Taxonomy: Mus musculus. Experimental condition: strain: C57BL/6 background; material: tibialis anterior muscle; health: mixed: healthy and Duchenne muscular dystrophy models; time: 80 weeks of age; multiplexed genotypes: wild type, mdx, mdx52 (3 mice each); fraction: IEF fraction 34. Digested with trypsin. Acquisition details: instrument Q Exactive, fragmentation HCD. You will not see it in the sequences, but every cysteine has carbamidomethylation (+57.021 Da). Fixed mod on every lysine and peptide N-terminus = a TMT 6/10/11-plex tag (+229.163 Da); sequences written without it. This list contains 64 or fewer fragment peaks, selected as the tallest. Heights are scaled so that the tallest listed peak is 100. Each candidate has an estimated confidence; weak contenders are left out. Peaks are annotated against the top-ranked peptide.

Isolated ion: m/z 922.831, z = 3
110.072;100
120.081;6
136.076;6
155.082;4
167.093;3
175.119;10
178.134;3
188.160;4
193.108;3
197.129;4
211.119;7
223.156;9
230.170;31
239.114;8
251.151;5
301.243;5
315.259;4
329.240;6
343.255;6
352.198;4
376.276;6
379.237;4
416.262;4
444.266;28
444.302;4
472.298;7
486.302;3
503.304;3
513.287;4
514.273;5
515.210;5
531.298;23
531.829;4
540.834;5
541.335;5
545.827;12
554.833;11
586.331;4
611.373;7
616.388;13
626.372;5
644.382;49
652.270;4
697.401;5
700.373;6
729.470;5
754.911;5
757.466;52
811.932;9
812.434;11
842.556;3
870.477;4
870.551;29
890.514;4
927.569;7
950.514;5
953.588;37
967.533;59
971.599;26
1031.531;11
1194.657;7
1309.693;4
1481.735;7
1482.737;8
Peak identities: 175.119 [y1], 416.262 [y3], 1031.531 [y9], 329.240 [b1], 444.266 [b2], 531.298 [b3], 644.382 [b4], 757.466 [b5], 870.551 [b6], 971.599 [b7], 554.833 [b8(2+)], 611.373 [b9(2+)], 697.401 [b11(2+)], 754.911 [b12(2+)], 811.932 [b13(2+)], 586.331 [y5-CH4SO], 700.373 [y6-CH4SO], 870.477 [y8-CH4SO], 967.533 [y9-CH4SO], 1194.657 [y11-CH4SO], 1309.693 [y12-CH4SO], 1481.735 [y14-CH4SO], 513.287 [b3-H2O], 626.372 [b4-H2O], 953.588 [b7-H2O], 545.827 [b8-H2O(2+)], 301.243 [a1], 503.304 [a3], 616.388 [a4], 729.470 [a5], 842.556 [a6], 155.082 [int(PG)], 211.119 [int(TH-CO)], 223.156 [int(HI-CO)], 239.114 [int(TH)], 251.151 [int(HI)], 352.198 [int(LTH)], 110.072 [Imm-H], 230.170 [tag ion], 812.434 [b13(2+) M+1], 1482.737 [y14-CH4SO M+1]
Sequence: VDSILLTHIGDDNLPGINSM(+15.99)LQR
Reliability: 0.99
Calculated monoisotopic mass: 2765.4585 Da | Intensity explained: 86% | Backbone bonds with an ion: 15 of 22 | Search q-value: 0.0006